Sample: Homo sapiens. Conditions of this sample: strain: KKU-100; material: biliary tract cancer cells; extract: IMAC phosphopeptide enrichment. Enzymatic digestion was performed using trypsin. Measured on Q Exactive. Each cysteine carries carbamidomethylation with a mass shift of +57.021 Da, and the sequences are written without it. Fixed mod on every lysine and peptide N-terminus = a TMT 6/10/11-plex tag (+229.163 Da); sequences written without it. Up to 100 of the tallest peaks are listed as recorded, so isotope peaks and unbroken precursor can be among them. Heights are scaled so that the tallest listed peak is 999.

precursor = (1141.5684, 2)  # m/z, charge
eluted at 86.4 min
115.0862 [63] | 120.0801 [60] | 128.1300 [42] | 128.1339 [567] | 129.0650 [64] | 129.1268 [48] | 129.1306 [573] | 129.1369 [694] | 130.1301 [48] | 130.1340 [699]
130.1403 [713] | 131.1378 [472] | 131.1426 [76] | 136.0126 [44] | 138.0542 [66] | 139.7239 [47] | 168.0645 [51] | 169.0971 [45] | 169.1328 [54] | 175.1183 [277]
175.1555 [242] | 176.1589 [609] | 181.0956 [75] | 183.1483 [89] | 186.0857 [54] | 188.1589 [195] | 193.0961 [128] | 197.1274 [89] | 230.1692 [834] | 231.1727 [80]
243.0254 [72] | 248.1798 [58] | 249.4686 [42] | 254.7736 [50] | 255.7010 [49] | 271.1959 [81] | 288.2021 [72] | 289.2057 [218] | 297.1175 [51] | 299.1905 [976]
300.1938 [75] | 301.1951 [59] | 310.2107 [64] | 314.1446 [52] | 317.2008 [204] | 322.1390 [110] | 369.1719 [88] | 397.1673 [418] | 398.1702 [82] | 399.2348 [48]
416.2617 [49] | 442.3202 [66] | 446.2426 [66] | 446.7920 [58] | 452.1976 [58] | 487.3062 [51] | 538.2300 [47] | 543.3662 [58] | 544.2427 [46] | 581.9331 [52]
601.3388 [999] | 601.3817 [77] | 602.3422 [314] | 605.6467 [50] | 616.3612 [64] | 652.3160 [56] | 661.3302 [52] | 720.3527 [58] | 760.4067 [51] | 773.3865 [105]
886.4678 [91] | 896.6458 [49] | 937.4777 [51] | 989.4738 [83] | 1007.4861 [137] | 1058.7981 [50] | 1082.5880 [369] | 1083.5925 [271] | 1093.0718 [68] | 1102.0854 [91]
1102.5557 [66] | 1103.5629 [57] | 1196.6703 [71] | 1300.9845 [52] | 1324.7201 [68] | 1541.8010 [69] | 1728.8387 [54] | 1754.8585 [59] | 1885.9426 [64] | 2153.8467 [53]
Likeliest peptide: S[+79.9663]PTFSEELPVLGDGQQLR
Confidence in the match: 95%
Other contenders: n/a
Modifications: phosphorylation on S1 | Monoisotopic mass: 2281.1194 Da | Share of listed intensity explained: 60% | Bonds covered: 9 of 17 | Protein's organism: Homo sapiens | Precursor neutral mass: 2281.122 Da | Order not fixed by the main ion series: P2-E6, E7-L8, P9-V10, G12-D13, G14-Q15
Labelled peaks:
120.08  imm F
128.13  tag reporter
128.13  tag reporter
129.13  tag reporter
129.13  tag reporter
129.14  tag reporter
130.13  tag reporter
130.13  tag reporter
130.14  tag reporter
131.14  tag reporter
131.14  tag reporter
175.12  y1
230.17  whole tag
231.17  whole tag isotope
288.20  y2
310.21  int(LPV)
314.14  int(GQQ)
369.17  a1
397.17  b1
398.17  b1 isotope
399.23  y3-NH3
416.26  y3
601.34  y5
602.34  y5 isotope
773.39  y7
886.47  y8
989.47  b7-H3PO4
1082.59  y10
1083.59  y10 isotope
1102.56  b8-H3PO4
1103.56  b8-H3PO4 isotope
1324.72  y12
1885.94  y17